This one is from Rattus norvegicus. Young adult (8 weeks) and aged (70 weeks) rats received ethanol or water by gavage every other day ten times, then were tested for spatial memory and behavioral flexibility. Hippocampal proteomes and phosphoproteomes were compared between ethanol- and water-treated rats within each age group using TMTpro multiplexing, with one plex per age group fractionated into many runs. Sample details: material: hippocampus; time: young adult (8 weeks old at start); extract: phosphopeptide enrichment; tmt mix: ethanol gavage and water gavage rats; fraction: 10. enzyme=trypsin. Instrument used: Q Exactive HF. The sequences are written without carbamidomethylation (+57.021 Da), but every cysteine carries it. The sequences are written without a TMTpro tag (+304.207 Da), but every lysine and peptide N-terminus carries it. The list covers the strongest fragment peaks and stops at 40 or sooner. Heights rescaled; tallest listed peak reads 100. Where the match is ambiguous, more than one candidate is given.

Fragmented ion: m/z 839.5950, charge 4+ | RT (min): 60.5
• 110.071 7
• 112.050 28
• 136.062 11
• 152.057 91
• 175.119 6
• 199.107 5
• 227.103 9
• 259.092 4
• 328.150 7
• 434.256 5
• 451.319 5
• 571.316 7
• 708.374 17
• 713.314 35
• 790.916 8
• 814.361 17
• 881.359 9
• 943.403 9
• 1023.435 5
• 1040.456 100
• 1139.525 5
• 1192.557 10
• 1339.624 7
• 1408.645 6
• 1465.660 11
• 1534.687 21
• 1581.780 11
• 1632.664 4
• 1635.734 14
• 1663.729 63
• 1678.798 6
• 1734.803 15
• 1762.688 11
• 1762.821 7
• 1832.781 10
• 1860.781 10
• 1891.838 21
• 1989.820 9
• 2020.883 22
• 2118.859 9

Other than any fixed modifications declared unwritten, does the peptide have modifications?
Yes, the peptide bears phosphorylation on S9 and phosphorylation on S11.

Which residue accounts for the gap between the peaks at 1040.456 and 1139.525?
A gap of 99.069 fits valine (V), residue mass 99.068.

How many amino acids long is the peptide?
The peptide is 25 residues long.

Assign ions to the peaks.
| m/z | ion |
|---|---|
| 175.119 | y1 +R |
| 713.314 | y6 |
| 814.361 | y7 +T |
| 943.403 | y8 +E |
| 1040.456 | y9 +P |
| 1139.525 | y10 +V |
| 434.256 | b1 +E |
| 571.316 | b2 +H |
| 708.374 | b3 +H |
| 1192.557 | b7 |
| 1339.624 | b8 +F |
| 1023.435 | y9-NH3 |
| 1408.645 | b9-H3PO4 |
| 1465.660 | b10-H3PO4 |
| 1632.664 | b11-H3PO4 |
| 881.359 | b12-H3PO4++ |
| 1860.781 | b13-H3PO4 |
| 1989.820 | b14-H3PO4 |
| 2118.859 | b15-H3PO4 |
| 199.107 | TP internal |
| 227.103 | PE internal |
| 259.092 | EE internal |
| 328.150 | PET internal |
| 110.071 | Imm-H |

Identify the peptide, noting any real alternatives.
EHHPEEEFS(ph)GS(ph)EVEEVPETPCGSHR
Estimated confidence: confident